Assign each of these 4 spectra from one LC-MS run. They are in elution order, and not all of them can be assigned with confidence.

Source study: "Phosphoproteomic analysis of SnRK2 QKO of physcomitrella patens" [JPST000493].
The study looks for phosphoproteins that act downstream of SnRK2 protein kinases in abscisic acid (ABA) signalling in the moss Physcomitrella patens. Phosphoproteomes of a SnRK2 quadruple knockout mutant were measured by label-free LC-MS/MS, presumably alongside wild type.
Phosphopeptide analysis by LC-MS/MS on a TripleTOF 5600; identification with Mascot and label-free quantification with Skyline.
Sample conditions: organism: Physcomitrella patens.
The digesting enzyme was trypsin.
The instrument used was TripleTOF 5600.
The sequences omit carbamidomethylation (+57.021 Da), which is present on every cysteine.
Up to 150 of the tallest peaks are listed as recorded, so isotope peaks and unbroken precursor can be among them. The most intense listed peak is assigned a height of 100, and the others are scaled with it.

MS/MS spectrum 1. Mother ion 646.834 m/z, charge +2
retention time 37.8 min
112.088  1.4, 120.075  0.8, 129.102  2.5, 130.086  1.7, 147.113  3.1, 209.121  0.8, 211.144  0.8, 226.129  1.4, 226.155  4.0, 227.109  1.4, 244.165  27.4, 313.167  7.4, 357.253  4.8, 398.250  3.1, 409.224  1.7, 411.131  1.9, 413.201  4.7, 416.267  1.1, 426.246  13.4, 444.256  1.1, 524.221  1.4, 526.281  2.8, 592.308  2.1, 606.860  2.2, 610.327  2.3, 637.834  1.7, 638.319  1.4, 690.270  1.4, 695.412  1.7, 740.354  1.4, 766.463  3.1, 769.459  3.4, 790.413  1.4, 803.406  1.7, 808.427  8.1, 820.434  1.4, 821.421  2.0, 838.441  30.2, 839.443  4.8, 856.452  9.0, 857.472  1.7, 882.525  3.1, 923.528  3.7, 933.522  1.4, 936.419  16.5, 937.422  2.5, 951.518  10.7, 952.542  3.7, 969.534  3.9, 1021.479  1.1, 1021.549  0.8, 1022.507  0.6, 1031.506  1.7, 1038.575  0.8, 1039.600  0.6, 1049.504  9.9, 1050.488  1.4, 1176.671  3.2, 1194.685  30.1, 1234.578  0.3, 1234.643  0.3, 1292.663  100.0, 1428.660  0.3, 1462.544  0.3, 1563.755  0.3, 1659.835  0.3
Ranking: {"RS[+79.9663]SLPSLDLPK": "moderate, 80%", "RSS[+79.9663]LPSLDLPK": "very weak, 15%"}
Peaks accounted for (first sequence): [(112.09, "immonium R-NH3"), (129.10, "y1-H2O+"), (130.09, "y1-NH3+"), (147.11, "y1+"), (211.14, "int LP"), (226.13, "b2-H3PO4+"), (226.16, "y2-H2O+"), (244.17, "y2+"), (313.17, "b3-H3PO4+"), (357.25, "y3+"), (411.13, "b3+"), (413.20, "int PSLD"), (426.25, "b4-H3PO4+"), (524.22, "b4+"), (610.33, "b6-H3PO4+"), (637.83, "parent-H2O++"), (638.32, "parent-NH3++"), (769.46, "y7+"), (838.44, "b8-H3PO4+"), (839.44, "b8-H3PO4+ 13C"), (882.53, "y8+"), (936.42, "b8+"), (937.42, "b8+ 13C"), (951.52, "b9-H3PO4+"), (952.54, "y9-NH3+"), (1031.51, "b9-H2O+"), (1038.58, "y10-H3PO4+"), (1049.50, "b9+"), (1292.66, "parent+")]

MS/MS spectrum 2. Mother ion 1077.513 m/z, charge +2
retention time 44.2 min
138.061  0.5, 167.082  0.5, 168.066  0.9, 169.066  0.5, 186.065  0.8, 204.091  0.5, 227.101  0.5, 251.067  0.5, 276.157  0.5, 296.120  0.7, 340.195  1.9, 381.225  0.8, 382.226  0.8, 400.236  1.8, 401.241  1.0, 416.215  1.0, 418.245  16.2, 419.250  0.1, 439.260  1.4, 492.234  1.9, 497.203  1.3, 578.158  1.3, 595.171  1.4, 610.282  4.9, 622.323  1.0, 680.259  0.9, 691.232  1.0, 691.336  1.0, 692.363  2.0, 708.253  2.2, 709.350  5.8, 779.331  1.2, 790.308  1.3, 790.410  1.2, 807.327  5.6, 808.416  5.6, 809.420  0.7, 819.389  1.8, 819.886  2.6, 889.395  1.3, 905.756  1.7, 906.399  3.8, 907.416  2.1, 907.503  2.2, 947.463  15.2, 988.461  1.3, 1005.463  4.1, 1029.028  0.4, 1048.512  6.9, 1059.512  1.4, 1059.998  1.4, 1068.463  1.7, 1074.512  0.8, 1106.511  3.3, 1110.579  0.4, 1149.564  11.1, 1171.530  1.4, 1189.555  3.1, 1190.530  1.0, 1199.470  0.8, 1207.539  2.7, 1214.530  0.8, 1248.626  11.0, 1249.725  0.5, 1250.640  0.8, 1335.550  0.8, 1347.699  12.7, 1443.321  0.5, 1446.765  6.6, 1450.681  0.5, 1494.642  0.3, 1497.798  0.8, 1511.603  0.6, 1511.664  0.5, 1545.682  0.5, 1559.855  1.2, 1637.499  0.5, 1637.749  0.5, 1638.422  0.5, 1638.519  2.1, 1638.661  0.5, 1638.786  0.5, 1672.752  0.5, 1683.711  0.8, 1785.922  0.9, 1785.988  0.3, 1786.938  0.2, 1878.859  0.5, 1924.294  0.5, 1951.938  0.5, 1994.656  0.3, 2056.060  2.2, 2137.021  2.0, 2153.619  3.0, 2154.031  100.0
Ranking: {"SNS[+79.9663]PELVVVTTPGTTVSEEK": "weak, 55%", "S[+79.9663]NSPELVVVTTPGTTVSEEK": "very weak, 30%"}
Peaks accounted for (first sequence): [(227.10, "int PE"), (276.16, "y2+"), (401.24, "int VVTT"), (492.23, "y4+"), (497.20, "b5-H3PO4+"), (578.16, "b5-NH3+"), (595.17, "b5+"), (610.28, "b6-H3PO4+"), (680.26, "a6+"), (691.23, "b6-NH3+"), (708.25, "b6+"), (709.35, "b7-H3PO4+"), (779.33, "a7+"), (790.31, "b7-NH3+"), (807.33, "b7+"), (808.42, "b8-H3PO4+"), (809.42, "b8-H3PO4+ 13C"), (906.40, "b8+"), (907.50, "b9-H3PO4+"), (947.46, "y9+"), (1005.46, "b9+"), (1048.51, "y10+"), (1106.51, "b10+"), (1149.56, "y11+"), (1189.56, "b11-H2O+"), (1190.53, "b11-NH3+"), (1207.54, "b11+"), (1248.63, "y12+"), (1347.70, "y13+"), (1446.77, "y14+"), (1559.86, "y15+"), (1785.92, "y17+"), (1786.94, "y17+ 13C"), (1878.86, "b18+")]

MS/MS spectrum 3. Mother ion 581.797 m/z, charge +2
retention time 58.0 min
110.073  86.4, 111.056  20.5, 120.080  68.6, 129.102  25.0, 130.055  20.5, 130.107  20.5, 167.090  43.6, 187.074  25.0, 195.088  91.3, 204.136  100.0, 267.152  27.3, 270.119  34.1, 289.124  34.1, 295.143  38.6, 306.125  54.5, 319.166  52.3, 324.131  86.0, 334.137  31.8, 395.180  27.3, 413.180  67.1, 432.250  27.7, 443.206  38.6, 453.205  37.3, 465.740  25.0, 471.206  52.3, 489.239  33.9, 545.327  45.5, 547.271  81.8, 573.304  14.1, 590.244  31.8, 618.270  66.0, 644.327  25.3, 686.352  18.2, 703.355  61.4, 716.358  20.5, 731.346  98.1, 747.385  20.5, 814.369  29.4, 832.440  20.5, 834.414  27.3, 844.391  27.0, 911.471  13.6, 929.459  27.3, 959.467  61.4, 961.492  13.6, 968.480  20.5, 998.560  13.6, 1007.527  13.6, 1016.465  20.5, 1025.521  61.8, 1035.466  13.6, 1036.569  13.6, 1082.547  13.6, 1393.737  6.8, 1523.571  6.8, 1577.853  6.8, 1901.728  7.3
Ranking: {"HGEFFLLDGK": "very strong, 99%"}
Modifications: none | Chemical formula: C55H79N13O15 | Explained intensity: 60%
Peaks accounted for: [(110.07, "immonium H"), (120.08, "immonium F"), (129.10, "y1-H2O+"), (167.09, "a2+"), (187.07, "int GE"), (195.09, "b2+"), (204.14, "y2+"), (267.15, "int FF-CO"), (295.14, "int FF"), (306.13, "b3-H2O+"), (319.17, "y3+"), (324.13, "b3+"), (432.25, "y4+"), (443.21, "a4+"), (471.21, "b4+"), (545.33, "y5+"), (618.27, "b5+"), (703.36, "a6+"), (731.35, "b6+"), (959.47, "b8+"), (1007.53, "y9-H2O+"), (1016.47, "b9+"), (1025.52, "y9+")]

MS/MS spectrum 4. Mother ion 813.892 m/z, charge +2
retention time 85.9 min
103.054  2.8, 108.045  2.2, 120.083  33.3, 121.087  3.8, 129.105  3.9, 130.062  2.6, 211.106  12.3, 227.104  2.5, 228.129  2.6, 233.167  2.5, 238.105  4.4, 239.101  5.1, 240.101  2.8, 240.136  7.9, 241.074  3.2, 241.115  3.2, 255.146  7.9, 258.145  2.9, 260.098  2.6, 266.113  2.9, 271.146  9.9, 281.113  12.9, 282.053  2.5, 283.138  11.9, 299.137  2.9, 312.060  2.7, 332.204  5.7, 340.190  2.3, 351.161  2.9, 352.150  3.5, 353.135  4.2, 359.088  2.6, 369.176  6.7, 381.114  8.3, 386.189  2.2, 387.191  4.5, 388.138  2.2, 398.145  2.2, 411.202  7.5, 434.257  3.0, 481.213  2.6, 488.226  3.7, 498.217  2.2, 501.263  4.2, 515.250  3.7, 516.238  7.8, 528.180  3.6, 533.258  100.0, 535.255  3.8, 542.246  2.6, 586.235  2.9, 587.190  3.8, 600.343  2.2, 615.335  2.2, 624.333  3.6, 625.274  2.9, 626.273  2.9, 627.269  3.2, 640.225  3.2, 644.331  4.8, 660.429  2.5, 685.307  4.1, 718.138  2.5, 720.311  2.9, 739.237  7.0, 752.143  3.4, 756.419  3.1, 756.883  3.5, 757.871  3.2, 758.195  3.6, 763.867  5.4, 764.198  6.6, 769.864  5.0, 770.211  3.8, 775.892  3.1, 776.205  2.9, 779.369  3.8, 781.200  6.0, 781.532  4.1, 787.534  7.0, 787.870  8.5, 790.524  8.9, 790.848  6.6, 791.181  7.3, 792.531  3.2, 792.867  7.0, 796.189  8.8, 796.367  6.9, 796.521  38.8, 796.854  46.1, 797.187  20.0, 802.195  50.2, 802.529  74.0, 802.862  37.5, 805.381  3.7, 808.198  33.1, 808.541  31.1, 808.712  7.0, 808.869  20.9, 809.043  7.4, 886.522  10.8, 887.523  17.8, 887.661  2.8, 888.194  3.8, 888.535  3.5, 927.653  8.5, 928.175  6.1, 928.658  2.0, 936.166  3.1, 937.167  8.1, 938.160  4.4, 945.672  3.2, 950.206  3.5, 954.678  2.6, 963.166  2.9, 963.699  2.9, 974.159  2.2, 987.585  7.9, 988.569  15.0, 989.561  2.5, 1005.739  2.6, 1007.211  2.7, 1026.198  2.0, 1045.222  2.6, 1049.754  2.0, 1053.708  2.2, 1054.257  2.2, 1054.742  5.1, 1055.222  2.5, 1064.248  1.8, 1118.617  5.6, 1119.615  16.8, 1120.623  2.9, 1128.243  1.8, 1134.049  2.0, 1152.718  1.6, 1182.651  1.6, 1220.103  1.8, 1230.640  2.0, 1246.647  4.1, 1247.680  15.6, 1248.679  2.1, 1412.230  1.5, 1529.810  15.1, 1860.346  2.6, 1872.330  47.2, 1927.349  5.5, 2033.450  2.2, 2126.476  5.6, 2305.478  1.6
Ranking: {"S[+79.9663]NVQMTPELLSSIK": "strong, 90%"}
Modifications: phosphorylation on S1 | Chemical formula: C66H116N17O26PS | Explained intensity: 6%
Peaks accounted for: [(282.05, "b2+"), (283.14, "b3-H3PO4+"), (381.11, "b3+"), (411.20, "b4-H3PO4+"), (434.26, "y4+"), (542.25, "b5-H3PO4+"), (615.34, "y11-NH3++"), (640.23, "b5+"), (660.43, "y6+"), (805.38, "parent-NH3++"), (886.52, "y8+"), (987.59, "y9+"), (1118.62, "y10+"), (1246.65, "y11+")]